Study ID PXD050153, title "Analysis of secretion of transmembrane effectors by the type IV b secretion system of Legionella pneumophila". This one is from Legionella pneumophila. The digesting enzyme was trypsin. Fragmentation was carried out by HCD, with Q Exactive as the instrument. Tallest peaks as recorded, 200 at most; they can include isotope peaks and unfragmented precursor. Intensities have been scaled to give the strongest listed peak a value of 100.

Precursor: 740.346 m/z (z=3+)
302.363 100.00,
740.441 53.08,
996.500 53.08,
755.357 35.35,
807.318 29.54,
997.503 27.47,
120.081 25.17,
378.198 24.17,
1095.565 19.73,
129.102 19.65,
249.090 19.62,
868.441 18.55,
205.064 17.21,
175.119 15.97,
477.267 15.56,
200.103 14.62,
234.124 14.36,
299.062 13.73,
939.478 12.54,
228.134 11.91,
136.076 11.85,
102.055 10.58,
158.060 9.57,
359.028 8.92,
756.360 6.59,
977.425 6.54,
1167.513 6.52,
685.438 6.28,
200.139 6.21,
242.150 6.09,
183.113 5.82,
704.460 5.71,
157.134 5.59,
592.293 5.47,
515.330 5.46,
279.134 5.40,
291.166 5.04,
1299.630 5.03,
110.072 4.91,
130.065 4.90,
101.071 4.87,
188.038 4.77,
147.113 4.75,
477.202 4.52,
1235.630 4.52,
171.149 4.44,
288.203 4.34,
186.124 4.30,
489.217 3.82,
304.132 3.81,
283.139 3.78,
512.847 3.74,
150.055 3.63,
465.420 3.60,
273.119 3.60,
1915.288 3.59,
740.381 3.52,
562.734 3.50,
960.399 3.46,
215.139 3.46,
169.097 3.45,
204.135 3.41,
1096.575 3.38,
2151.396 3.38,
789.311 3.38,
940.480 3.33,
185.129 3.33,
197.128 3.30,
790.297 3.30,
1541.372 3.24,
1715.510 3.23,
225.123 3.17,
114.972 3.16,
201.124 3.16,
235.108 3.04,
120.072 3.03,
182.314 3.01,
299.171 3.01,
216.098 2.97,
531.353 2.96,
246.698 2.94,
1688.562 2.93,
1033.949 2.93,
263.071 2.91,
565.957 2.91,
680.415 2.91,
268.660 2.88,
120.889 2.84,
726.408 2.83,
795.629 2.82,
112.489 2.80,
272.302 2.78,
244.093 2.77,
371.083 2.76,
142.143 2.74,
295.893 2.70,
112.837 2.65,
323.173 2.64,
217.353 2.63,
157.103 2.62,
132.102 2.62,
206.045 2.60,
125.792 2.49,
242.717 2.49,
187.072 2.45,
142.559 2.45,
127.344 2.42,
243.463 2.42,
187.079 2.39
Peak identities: 102.055 immonium E, 129.102 y1-18, 136.076 immonium Y, 147.113 y1, 186.124 y2-18, 204.135 y2, 228.134 VGA internal, 242.150 GAI internal, 249.090 b2, 291.166 y3, 304.132 GM[Oxidation]V internal, 378.198 y4, 477.202 b4, 477.267 y5, 592.293 y6, 755.357 y7, 756.360 y7+i, 789.311 b7-18, 790.297 b7-17, 807.318 b7, 868.441 y8, 939.478 y9, 940.480 y9+i, 960.399 b9-17, 977.425 b9, 996.500 y10, 997.503 y10+i, 1095.565 y11, 1096.575 y11+i, 1235.630 y13-64, 1299.630 y13
Suggested sequence: TM[Oxidation]IDSNEIGM[Oxidation]VGAIYDVSSGK - secure
Modified residues: oxidation on M2 and oxidation on M10
Elemental formula: C92H151N23O36S2
Monoisotopic mass: 2218.0134 Da
Share of listed intensity explained: 43%
Cleavages seen: 16 of 20
Measured neutral mass: 2218.016 Da
Order taken from the database: T1-M2, I3-D4, S5-E7